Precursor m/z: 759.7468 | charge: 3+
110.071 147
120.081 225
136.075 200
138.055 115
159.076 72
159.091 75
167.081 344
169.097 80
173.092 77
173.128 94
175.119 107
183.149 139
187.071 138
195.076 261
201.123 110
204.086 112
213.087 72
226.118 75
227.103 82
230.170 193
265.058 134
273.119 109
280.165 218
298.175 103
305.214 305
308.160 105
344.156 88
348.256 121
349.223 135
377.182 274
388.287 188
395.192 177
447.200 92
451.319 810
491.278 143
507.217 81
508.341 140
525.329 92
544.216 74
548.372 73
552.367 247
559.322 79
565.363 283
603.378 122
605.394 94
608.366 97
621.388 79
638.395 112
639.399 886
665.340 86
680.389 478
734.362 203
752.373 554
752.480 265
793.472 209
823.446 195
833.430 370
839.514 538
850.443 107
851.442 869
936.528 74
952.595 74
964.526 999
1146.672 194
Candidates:
- [TMTpro]-ADSSSVLPS[Phospho]PLSISTK[TMTpro] (99%)
Theoretical neutral mass: 2276.2162 Da
Explained intensity: 57%
Backbone bonds with an ion: 12 of 15
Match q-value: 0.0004
Neutral mass: 2276.219 Da
Order not fixed by the main ion series: A1-D2, P8-S9
Fragment ions: LS-CO internal at 173.128 | LS internal at 201.123 | PS[Phospho] internal at 265.058 | PLS-H2O internal at 280.165 | PLS internal at 298.175 | cleaved tag at 305.214 | a1 at 348.256 | y1 at 451.319 | b2 at 491.278 | y7^2 at 525.329 | y2 at 552.367 | y9-H3PO4^2 at 608.366 | y3-H2O at 621.388 | y3 at 639.399 | b4 at 665.340 | b5-H2O at 734.362 | b5 at 752.373 | y4 at 752.480 | a6 at 823.446 | b6-H2O at 833.430 | y5 at 839.514 | b6 at 851.442 | a7 at 936.528 | y6 at 952.595 | b7 at 964.526

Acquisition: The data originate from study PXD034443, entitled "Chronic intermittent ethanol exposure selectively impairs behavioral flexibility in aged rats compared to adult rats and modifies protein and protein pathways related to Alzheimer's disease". The sample is from Rattus norvegicus. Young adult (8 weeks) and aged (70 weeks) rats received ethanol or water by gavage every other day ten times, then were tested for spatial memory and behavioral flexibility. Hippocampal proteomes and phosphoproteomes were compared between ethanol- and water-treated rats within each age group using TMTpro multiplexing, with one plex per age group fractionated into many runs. The enzyme used for digestion was trypsin. Spectrometer: Q Exactive HF.